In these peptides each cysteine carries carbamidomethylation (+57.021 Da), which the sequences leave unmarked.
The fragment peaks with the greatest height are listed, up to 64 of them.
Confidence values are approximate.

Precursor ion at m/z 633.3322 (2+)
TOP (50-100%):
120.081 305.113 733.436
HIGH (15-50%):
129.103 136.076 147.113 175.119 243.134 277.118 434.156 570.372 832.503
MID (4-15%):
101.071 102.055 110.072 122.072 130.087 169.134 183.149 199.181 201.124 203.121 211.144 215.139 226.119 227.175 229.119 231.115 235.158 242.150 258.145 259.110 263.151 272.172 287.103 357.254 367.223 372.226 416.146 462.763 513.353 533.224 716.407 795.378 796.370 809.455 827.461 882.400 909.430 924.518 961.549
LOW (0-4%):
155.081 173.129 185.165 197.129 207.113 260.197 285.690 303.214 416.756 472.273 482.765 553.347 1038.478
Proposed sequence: (+27.99)-EFEVYGPIKR
How sure: fairly high
Modifications: formylation on the N-terminus
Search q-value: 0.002
From protein: U1 small nuclear ribonucleoprotein 70 kDa (SNRNP70, P08621)
Location: 122-131
Organism: Homo sapiens
Order taken from the database: E1-F2, P7-I8
Labelled peaks:
120.081 → Imm-F
733.436 → y6
305.113 → b2
570.372 → y5
434.156 → b3
175.119 → y1
832.503 → y7
277.118 → a2
136.076 → Imm-Y
102.055 → Imm-E
961.549 → y8
513.353 → y4
201.124 → int EV-CO
367.223 → y6++
229.119 → int EV
183.149 → int PI-CO
533.224 → b4
716.407 → y6-NH3
287.103 → b2-H2O
211.144 → int PI
416.146 → b3-H2O
416.756 → y7++
303.214 → y2
285.690 → y5++
472.273 → y8-H2O++
155.081 → int GP
553.347 → y5-NH3

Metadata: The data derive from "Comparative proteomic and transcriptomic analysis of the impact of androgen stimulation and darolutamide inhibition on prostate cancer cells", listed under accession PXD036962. This one is from Homo sapiens. Sample conditions: strain: VCaP; material: prostate cancer cell line. Protease used: trypsin. Run on Q Exactive Plus, fragmented with HCD.